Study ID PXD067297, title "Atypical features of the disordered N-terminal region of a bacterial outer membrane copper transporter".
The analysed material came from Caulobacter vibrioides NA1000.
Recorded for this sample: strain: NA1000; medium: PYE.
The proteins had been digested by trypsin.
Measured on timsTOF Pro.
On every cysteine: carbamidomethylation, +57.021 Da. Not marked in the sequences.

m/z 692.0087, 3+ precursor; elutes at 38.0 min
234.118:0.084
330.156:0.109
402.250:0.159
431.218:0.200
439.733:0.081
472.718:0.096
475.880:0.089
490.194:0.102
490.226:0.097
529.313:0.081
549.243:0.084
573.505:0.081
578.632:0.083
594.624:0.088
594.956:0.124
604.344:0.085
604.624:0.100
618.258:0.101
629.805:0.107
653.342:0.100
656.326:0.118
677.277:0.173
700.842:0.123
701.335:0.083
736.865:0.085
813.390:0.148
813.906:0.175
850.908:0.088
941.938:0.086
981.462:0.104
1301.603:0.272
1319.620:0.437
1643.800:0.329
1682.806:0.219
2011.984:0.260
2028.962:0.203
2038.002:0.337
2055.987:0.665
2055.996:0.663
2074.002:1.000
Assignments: none made
Sequences that fit: not identified
Neutral mass: 2073.004 Da